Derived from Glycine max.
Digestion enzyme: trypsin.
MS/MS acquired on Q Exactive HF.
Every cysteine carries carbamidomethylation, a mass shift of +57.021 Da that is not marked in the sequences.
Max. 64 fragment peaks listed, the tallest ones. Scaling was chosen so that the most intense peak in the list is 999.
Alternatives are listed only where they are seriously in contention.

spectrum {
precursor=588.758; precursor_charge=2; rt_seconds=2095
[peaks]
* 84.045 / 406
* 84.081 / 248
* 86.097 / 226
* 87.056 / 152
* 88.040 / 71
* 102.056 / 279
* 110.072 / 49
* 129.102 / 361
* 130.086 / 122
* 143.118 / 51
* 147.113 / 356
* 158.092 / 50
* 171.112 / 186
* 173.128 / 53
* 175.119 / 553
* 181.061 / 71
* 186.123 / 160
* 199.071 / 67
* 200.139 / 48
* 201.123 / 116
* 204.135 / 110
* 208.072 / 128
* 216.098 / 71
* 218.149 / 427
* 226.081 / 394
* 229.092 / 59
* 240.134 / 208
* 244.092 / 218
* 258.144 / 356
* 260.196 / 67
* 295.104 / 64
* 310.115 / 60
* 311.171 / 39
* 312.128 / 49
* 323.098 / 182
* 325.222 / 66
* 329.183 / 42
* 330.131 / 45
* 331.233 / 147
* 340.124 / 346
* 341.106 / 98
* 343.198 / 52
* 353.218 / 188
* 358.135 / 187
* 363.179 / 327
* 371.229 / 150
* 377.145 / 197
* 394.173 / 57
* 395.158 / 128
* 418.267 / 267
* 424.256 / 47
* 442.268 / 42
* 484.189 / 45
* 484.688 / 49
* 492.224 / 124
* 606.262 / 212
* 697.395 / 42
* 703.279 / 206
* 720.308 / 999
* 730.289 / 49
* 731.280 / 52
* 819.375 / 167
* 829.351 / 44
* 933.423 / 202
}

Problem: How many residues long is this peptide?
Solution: Its length is 10 residues.

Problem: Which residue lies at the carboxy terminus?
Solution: The residue is arginine (R).

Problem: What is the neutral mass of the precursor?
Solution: 1175.501 Da; that is (m/z − 1.00728) times 2.

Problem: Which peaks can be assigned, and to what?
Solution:
175.12,y_1 +R
363.18,y_3 +GM
492.22,y_4 +E
606.26,y_5 +N
720.31,y_6 +N
819.38,y_7 +V
933.42,y_8 +N
244.09,b_2 +EN
358.14,b_3 +N
158.09,y_1-NH3
703.28,y_6-NH3
226.08,b_2-H2O
340.12,b_3-H2O
341.11,b_3-NH3
102.06,a_1
216.10,a_2
229.09,int(NN)
84.05,E-H2O immonium
87.06,N immonium

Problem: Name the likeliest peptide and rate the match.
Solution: ENNVNNEGMR
ID confidence: 0.99
Close rivals: none in contention

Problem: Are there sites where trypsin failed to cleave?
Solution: Count: 0.

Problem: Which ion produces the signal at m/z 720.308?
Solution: The ion observed at m/z 720.308 is y_6. It represents the last 6 residues (NNEGMR), charge 1+.

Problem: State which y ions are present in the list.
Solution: y1, y3, y4, y5, y6, y7 and y8.

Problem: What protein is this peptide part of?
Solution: fructokinase (LOC100797023, C6TGN8), residues 133 to 142; it is shared, with other genes numbering 1.